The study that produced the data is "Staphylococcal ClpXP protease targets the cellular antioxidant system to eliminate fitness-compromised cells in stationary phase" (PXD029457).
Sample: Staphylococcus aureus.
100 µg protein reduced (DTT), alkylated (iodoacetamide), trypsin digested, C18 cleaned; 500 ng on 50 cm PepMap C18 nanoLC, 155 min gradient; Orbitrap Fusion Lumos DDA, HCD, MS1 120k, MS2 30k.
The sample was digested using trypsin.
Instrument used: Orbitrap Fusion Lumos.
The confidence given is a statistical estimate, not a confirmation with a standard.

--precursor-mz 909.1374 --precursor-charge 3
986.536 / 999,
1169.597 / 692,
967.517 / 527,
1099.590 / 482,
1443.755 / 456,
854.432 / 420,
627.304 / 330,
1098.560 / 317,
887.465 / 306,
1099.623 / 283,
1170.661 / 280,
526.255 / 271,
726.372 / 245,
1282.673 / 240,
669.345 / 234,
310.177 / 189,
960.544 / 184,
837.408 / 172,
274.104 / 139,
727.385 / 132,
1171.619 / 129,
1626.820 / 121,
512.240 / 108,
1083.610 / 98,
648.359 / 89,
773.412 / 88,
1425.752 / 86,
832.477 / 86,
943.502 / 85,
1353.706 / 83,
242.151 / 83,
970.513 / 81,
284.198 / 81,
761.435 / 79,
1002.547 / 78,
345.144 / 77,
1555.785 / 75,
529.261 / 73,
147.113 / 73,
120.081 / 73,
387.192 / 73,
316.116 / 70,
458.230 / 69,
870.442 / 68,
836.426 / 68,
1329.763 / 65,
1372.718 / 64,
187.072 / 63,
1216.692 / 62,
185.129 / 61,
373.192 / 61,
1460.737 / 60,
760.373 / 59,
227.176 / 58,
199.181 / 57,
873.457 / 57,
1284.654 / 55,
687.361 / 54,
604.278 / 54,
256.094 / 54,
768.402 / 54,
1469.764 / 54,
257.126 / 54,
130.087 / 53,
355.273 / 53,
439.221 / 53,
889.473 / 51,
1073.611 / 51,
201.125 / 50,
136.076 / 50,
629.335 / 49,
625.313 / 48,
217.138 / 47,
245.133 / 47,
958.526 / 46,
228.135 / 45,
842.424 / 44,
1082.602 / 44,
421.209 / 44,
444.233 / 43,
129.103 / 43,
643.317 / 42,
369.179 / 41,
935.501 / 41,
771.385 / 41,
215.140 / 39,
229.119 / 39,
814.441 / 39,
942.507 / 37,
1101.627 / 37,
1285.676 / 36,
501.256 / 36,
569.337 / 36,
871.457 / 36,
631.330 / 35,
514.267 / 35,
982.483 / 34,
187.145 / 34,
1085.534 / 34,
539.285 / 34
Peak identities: 147.11 y1, 310.18 y2, 439.22 y3, 526.26 y4, 627.30 y5, 726.37 y6, 854.43 y7, 967.52 y8, 1098.56 y9, 1169.60 y10, 1282.67 y11, 1353.71 y12, 1555.79 y14, 1626.82 y15, 870.44 y16^2+, 871.46 y25^3+, 227.18 b2, 284.20 b3, 569.34 b6, 887.47 b9, 986.54 b10, 1099.62 b11, 1170.66 b12, 1372.72 b14, 1443.76 b15, 129.10 y1-18, 130.09 y1-17, 421.21 y3-18, 836.43 y7-18, 837.41 y7-17, 1082.60 b11-17, 1425.75 b15-18, 199.18 a2, 185.13 internal-IA, 187.07 internal-GE, 201.13 internal-VT, 217.14 internal-ML-28, 228.14 internal-QV, 242.15 internal-LQ, 245.13 internal-ML, 256.09 internal-ASD-18, 274.10 internal-ASD, 345.14 internal-ASDA, 373.19 internal-MLQ, 387.19 internal-IASD, 444.23 internal-AMLQ, 120.08 Imm-F, 136.08 Imm-Y
Matches:
1. LLGVGEGFNVIASDALAMLQVTSEYK - probable
Modified residues: none
Chemical formula: C122H197N29O39S
Backbone bonds with an ion: 20 of 25
Source protein: Glutamine--fructose-6-phosphate aminotransferase [isomerizing] (glmS, P64227)
Taxon: Staphylococcus aureus
Observed mass: 2724.390 Da
Cleavage: one end was not made by the enzyme